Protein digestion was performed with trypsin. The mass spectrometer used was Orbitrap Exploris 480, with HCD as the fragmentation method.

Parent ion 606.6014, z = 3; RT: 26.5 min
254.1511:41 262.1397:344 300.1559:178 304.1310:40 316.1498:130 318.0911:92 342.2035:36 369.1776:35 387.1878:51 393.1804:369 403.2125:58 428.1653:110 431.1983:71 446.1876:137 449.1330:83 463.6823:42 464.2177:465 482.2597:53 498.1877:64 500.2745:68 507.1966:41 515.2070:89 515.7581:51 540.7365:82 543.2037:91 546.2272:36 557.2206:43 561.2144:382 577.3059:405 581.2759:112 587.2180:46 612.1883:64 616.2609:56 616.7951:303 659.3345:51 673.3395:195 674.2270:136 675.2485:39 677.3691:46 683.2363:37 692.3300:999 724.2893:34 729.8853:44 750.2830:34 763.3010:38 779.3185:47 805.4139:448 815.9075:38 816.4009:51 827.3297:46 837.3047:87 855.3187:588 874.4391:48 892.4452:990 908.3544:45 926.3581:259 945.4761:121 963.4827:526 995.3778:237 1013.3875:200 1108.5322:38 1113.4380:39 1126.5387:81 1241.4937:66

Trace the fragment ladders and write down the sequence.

The 3+ precursor ion, m/z 606.6014, has neutral mass 1816.782 Da.

The y series goes from the C-terminus, and its starting value is water plus a proton (19.018):
y2 262.1397: +243.1219 = tentatively D + K, or R + S, order unknown
y3 393.1804: +131.0407 = M
y4 464.2177: +71.0373 = A
y5 577.3059: +113.0882 = L/I
y6 692.3300: +115.0241 = D
y7 805.4139: +113.0839 = L/I
y8 892.4452: +87.0313 = S
y9 963.4827: +71.0375 = A
y10 1126.5387: +163.0560 = Y
Mass difference, last y ion to MH+: 691.25 = residues left unassigned

For the b series, read from the N-terminus and start from a proton (1.007):
b ion 446.1876: +445.1803 = residues left unassigned
b ion 561.2144: +115.0268 = D
b ion 855.3187: +294.1043 = tentatively F + M(+15.99), or M + Y, order unknown
b ion 926.3581: +71.0394 = A
b ion 1013.3875: +87.0294 = S
b ion 1241.4937: +228.1062 = tentatively D + L/I, or E + V, or M + P, order unknown

Given the precursor mass, the b ion at 561.2144 and the y ion at 1126.5387 break bonds that are 131.04 apart: M

The steps fix [445.1803]DMYASLDLAM[243.1219], where a mass stands for residues that they leave open. Read L as L or I.

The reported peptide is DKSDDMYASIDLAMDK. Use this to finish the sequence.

445.1803 Da is DKSD, whose residues add up to 445.181.
243.1219 Da is DK, whose residues add up to 243.122.
Peptide mass: 1816.786 Da (calculated).

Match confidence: confident
Marked peaks:
y2: 262.1397
int(DLA): 300.1559
int(SID): 316.1498
int(SDD): 318.0911
int(IDL): 342.2035
int(ASID): 387.1878
y3: 393.1804
y7^2+: 403.2125
b7^2+: 428.1653
int(DLAM): 431.1983
b4: 446.1876
int(SDDM): 449.1330
b8^2+: 463.6823
y4: 464.2177
b9-18^2+: 498.1877
b9^2+: 507.1966
b5-18: 543.2037
b5: 561.2144
y5: 577.3059
y6: 692.3300
y14-17^2+: 779.3185
y7: 805.4139
a7: 827.3297
b7-18: 837.3047
b7: 855.3187
y8-18: 874.4391
y8: 892.4452
b8-18: 908.3544
b8: 926.3581
y9-18: 945.4761
y9: 963.4827
b9-18: 995.3778
b9: 1013.3875
y10-18: 1108.5322
y10: 1126.5387
b11: 1241.4937